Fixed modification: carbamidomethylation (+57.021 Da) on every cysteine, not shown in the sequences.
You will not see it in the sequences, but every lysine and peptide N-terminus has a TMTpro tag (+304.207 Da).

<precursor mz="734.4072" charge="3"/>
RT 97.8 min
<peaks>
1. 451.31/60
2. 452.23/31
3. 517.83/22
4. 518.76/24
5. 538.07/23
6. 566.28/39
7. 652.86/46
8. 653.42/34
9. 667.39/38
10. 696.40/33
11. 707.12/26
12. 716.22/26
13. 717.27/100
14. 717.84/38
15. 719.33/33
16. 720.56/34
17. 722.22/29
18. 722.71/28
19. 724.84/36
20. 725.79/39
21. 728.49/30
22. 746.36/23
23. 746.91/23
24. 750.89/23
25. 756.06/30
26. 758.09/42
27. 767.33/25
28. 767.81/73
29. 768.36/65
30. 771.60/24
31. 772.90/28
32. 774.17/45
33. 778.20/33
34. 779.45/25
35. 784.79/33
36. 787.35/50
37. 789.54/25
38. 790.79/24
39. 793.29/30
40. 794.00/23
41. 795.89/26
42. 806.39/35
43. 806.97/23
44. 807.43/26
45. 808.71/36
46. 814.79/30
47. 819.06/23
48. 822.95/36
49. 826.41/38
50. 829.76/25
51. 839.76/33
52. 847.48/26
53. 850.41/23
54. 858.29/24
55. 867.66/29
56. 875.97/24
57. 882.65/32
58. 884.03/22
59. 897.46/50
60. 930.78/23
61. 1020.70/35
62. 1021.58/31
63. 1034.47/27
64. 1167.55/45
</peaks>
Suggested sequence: FIMLNLMHETTDK
Chance of being right: 99%
Modifications: only the fixed ones | Molecular formula: C86[13C]14H163N19[15N]4O27S2 | Share of listed intensity explained: 32% | Bonds covered: 9 of 12 | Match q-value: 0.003 | Taxon: Macaca mulatta
Ions assigned: 451.31 [y_1]; 517.83 [y_6^2+]; 518.76 [b_6^2+]; 566.28 [y_2]; 652.86 [b_8^2+]; 667.39 [y_3]; 696.40 [b_3]; 717.27 [b_9^2+]; 728.49 [precursor-H2O^3+]; 767.81 [b_10^2+]; 768.36 [y_4]; 819.06 [y_11^2+]; 897.46 [y_5]; 1034.47 [y_6]; 1167.55 [b_7]

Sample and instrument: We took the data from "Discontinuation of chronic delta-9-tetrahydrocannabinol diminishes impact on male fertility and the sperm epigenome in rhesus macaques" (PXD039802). Sample: Macaca mulatta. The sample: run type: fraction series; material: seminal fluid; mixed conditions: pre-THC, moderate THC, heavy THC and post-discontinuation samples plus pooled reference. For digestion, trypsin was used. Instrument used: Orbitrap Fusion. Fragment tolerance: 0.5 m/z.